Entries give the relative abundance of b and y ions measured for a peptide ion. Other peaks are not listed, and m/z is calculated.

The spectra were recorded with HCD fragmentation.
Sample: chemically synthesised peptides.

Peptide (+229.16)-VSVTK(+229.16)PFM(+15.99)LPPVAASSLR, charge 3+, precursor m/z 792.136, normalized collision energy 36
175.119[23] <y1>
288.203[2] <y2>
329.239[21] <b1>
375.235[2] <y3>
400.735[5] <y8++>
416.271[11] <b2>
449.261[21] <y9++>
462.267[2] <y4>
487.326[57] <b5++>
515.339[10] <b3>
533.304[3] <y5>
535.852[3] <b6++>
604.341[9] <y6>
609.387[32] <b7++>
616.387[9] <b4>
682.904[33] <b8++>
703.410[5] <y7>
739.446[30] <b9++>
787.973[2] <b10++>
800.462[25] <y8>
880.010[2] <y14++>
886.033[3] <b12++>
897.515[100] <y9>
921.552[4] <b13++>
930.534[4] <y15++>
957.070[2] <b14++>
973.645[6] <b5>
980.069[1] <y16++>
1010.599[19] <y10>
1023.585[9] <y17++>
1100.644[4] <b17++>
1157.635[3] <y11>
1217.766[2] <b7>
1304.703[1] <y12>
1364.801[2] <b8>
1401.756[9] <y13>
1477.885[2] <b9>

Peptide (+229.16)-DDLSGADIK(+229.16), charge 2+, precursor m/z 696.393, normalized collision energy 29
345.197[14] <b1>
376.276[24] <y1>
460.224[52] <b2>
489.360[100] <y2>
573.308[18] <b3>
604.387[7] <y3>
660.340[13] <b4>
675.424[4] <y4>
717.362[5] <b5>
732.445[11] <y5>
788.399[6] <b6>
819.477[20] <y6>
903.426[82] <b7>
932.561[32] <y7>
1016.510[12] <b8>
1047.588[12] <y8>

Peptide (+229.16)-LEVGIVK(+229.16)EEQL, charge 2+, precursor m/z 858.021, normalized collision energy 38
260.160[2] <y2>
343.254[49] <b1>
472.297[100] <b2>
571.365[32] <b3>
599.402[26] <b7++>
628.387[39] <b4>
663.924[33] <b8++>
728.445[58] <b9++>
741.471[37] <b5>
792.474[33] <b10++>
840.539[30] <b6>
875.504[30] <y5>
974.572[26] <y6>
1087.656[7] <y7>
1144.677[36] <y8>
1243.746[20] <y9>
1372.788[18] <y10>

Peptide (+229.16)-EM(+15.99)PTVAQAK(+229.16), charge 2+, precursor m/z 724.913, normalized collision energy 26
359.213[58] <b1>
376.276[55] <y1>
447.313[35] <y2>
506.248[100] <b2>
545.810[25] <y8++>
575.371[20] <y3>
646.409[47] <y4>
745.477[12] <y5>
803.417[28] <b5>
874.454[17] <b6>
943.577[100] <y7>
1002.513[25] <b7>
1073.550[29] <b8>
1090.613[36] <y8>